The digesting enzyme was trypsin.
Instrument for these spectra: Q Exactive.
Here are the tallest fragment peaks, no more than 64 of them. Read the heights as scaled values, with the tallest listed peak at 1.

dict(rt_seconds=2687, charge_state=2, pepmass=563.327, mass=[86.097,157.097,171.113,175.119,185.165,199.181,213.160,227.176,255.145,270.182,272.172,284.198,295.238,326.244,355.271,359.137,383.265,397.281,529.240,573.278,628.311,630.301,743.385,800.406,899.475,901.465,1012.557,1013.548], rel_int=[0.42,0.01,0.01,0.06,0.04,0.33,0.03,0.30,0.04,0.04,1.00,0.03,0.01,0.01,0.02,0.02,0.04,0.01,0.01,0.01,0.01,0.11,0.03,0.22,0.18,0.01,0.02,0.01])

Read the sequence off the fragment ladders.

Precursor at m/z 563.327 and 2+, hence neutral mass 1124.639 Da.

Reading the y ions from the C-terminus, with water plus a proton (19.018) as the start:
y1 175.119: +156.101 = R
y2 272.172: +97.053 = P
y4 573.278: +301.106 = a gap that fits D + W (order open)
y5 630.301: +57.023 = G
y6 743.385: +113.084 = L/I
y7 800.406: +57.021 = G
y8 899.475: +99.069 = V
y9 1012.557: +113.082 = L/I
Step from the last y ion to MH+: 113.09 = L/I

The b series is read from the N-terminus and starts from a proton (1.007):
b2 227.176: +226.169 = maybe L/I + L/I
b3 326.244: +99.068 = V
b4 383.265: +57.021 = G

That gives LLVGLG{301.106}PR; these steps do not settle the rest. L is written for L/I.

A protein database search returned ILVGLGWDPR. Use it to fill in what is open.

WD accounts for the 301.106 gap (calc. 301.106).
The whole peptide comes to 1124.634 Da, against 1124.639 measured.

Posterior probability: 0.99
What each peak is: 272.172 y2; 86.097 imm L/I; 199.181 a2; 227.176 b2; 800.406 y7; 899.475 y8; 630.301 y5; 175.119 y1; 270.182 int LVG; 185.165 int LV-CO; 383.265 b4; 255.145 y2-NH3; 743.385 y6; 213.160 int LV; 355.271 a4; 1012.557 y9; 359.137 int GWD; 157.097 int VG; 326.244 b3; 171.113 int GL; 573.278 y4